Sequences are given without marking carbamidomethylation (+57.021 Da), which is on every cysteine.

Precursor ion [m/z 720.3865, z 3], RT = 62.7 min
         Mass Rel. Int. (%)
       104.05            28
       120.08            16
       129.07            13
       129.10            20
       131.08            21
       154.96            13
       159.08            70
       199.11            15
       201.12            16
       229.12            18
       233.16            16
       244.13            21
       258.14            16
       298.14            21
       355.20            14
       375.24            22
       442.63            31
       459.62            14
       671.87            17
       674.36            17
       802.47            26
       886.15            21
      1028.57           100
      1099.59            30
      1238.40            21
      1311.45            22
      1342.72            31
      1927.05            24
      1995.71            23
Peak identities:
ion	m/z
y3+ +SLR	375.24
y7+	802.47
y9+ +PE	1028.57
y10+ +A	1099.59
y13+ +SGV	1342.72
y13++	671.87
b2+ +SA	159.08
b3+ +V	258.14
a2+	131.08
int(LS)	201.12
int(VE)	229.12
int(SGV)	244.13
int(APE)	298.14
int(PEK)	355.20
imm M	104.05
Best candidate: SAVESVMLSGVAPEKALDSLR [0.90]
Theoretical neutral mass: 2158.1304 Da
Error: +3.4 ppm
Bonds covered: 7 of 20
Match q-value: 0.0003
Neutral mass: 2158.138 Da
Residues the ladder does not order: S1-A2, E4-L8, S9-V11, P13-E14, K15-D18, S19-R21

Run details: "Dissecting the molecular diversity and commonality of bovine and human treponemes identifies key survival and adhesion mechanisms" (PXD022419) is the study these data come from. Experimental condition: material: cell pellet. Digested with trypsin. MS/MS acquired on Q Exactive.